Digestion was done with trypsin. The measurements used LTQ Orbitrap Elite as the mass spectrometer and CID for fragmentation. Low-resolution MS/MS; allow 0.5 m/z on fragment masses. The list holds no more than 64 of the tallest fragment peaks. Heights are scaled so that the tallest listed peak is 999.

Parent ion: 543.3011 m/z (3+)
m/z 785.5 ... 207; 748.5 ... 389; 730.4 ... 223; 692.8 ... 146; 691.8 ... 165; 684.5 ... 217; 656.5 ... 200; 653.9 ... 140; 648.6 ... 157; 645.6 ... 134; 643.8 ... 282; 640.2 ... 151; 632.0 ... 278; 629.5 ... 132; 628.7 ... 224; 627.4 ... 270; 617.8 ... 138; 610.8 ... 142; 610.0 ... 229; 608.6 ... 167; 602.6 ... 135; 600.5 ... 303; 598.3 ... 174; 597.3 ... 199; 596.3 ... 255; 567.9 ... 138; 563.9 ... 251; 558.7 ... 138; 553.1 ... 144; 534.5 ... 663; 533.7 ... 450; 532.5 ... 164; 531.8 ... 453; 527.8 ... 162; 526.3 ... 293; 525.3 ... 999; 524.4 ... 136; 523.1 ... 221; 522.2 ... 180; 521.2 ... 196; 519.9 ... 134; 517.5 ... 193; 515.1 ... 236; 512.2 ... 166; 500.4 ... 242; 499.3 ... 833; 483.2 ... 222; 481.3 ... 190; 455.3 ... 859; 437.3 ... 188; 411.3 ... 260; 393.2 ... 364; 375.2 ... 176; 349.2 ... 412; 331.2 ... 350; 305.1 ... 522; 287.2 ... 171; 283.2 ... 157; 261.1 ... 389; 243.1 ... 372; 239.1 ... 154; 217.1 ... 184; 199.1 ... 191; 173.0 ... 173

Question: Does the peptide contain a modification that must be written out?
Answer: Negative.

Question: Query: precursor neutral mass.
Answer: The expression (m/z − 1.00728) × 3 evaluates to 1626.881 Da.

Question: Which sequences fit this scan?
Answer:
* TNDLVLEINKINQN [near certain]

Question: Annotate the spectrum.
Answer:
261.1	y2
375.2	y3
730.4	y6
331.2	b3
785.5	b7
393.2	b7(2+)
627.4	b11(2+)
684.5	b12(2+)
748.5	b13(2+)
243.1	y2-H2O
199.1	b2-NH3
525.3	b5-H2O
526.3	b5-H2O isotope

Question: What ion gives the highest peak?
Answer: m/z 525.3 represents b5-H2O, namely the first 5 residues (TNDLV), charge 1+ after loss of water.

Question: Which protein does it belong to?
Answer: ATP-dependent 6-phosphofructokinase (pfkA, Q4AAM2, Mesomycoplasma hyopneumoniae), residues 309 to 322.

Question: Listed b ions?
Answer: b3, b7, b11, b12 and b13.

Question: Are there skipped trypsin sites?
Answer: Missed sites: 1, after K10.